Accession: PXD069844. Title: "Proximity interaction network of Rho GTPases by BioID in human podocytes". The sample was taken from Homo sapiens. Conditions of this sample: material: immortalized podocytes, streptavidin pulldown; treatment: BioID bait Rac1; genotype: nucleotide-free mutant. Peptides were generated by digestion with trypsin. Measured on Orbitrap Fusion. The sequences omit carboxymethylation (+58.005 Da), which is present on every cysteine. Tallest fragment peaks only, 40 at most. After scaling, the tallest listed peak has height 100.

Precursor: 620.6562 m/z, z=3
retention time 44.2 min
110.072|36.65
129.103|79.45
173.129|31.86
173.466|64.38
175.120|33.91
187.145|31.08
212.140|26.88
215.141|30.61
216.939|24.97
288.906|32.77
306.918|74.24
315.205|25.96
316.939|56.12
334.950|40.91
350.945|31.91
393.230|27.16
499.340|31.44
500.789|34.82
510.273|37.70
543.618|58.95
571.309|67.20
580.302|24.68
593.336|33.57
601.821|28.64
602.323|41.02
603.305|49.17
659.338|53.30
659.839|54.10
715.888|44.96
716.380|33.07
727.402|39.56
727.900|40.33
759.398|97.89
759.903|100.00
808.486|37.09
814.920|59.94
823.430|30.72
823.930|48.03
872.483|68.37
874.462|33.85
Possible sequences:
1. LTQSLDSDKPM(ox)EPVKR - confident
PTMs: oxidation on M11
Chemical formula: C78H134N22O28S
Monoisotopic mass: 1858.9459 Da
Precursor error: +0.5 ppm
Matched intensity: 45%
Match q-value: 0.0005
Protein match: Ras-associated and pleckstrin homology domains-containing protein 1 (RAPH1, Q70E73)
Organism: Homo sapiens
Precursor neutral mass: 1858.947 Da
Order not fixed by the main ion series: L1-T2, S7-D8, P10-E12, P13-K15
Peak assignments:
y1	175.120
y4	499.340
y7	872.483
y8(2+)	500.789
y10(2+)	601.821
y11(2+)	659.338
y12(2+)	715.888
y13(2+)	759.398
y14(2+)	823.430
b2	215.141
y14-NH3(2+)	814.920
a2	187.145
a3	315.205
y10(2+) iso1	602.323
y11(2+) iso1	659.839
y13(2+) iso1	759.903
y14(2+) iso1	823.930